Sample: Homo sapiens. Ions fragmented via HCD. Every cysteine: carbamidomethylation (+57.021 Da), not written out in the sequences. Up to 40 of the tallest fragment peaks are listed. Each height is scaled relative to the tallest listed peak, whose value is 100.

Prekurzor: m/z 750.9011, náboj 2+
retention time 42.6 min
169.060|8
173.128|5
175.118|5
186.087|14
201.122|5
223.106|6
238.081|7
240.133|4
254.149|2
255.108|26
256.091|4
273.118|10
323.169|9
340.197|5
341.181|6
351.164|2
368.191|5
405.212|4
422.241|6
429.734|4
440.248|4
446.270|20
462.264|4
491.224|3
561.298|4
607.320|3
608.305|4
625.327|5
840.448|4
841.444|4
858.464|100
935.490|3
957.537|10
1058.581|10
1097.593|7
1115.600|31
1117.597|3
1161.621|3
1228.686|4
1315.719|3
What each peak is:
y1 175.118
y4 446.270
y5 561.298
y8 858.464
y8^2 429.734
y9 957.537
y10 1058.581
y11 1115.600
y12 1228.686
y13 1315.719
b2 186.087
b3 273.118
b9 841.444
y8-H2O 840.448
y11-H2O 1097.593
b2-NH3 169.060
b3-H2O 255.108
b3-NH3 256.091
b4-H2O 368.191
b7-H2O 625.327
int. SI-CO 173.128
int. SI 201.122
Likeliest peptide: GQSIGTVPTVDLASR (99%)
Calculated monoisotopic mass: 1499.7944 Da
Intensity explained: 79%
Backbone bonds with an ion: 10 of 14
Observed mass: 1499.788 Da
Residues the ladder does not order: G1-Q2, P8-T9, L12-S14